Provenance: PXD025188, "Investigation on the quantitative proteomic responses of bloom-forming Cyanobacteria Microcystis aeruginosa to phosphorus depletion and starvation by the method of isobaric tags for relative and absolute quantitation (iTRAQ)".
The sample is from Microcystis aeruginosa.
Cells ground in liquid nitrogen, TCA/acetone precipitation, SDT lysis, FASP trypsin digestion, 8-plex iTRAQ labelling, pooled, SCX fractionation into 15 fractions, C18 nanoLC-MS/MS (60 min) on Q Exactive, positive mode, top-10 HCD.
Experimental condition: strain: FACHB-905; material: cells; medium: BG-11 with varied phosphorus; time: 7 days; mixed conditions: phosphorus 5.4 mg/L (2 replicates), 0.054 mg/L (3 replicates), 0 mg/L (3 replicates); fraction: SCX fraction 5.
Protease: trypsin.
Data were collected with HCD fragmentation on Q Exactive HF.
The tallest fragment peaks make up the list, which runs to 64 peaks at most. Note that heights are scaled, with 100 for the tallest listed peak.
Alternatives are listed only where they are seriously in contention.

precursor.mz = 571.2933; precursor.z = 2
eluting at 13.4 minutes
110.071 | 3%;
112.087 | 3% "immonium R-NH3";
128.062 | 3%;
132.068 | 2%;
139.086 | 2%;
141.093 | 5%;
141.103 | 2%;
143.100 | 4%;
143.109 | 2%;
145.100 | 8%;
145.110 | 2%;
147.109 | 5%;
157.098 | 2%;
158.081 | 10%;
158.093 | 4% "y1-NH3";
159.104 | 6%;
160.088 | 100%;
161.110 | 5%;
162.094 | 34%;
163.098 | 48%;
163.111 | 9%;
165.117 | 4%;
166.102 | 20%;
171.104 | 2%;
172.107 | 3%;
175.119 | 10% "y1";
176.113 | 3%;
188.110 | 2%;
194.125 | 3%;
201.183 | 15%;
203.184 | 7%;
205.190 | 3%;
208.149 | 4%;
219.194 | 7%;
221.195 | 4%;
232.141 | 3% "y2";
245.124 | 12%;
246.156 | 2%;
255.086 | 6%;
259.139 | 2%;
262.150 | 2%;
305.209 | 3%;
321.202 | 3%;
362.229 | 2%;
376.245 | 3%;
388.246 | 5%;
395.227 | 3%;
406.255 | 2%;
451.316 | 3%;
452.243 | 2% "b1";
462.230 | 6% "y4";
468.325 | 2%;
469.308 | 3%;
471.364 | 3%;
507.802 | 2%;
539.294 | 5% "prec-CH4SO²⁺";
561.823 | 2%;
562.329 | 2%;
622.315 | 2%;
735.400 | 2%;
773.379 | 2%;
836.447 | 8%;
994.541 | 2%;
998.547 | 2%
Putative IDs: {"[iTRAQ8plex]-M[Oxidation]IDTEGR": "probable"}
Calculated mass: 1140.5752 Da; Matched intensity: 7%; Cleavages seen: 4 of 6; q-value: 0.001; Protein match: Large ribosomal subunit protein bL31 (rpmE, B0JY33); Position in protein: 50-56; Measured neutral mass: 1140.572 Da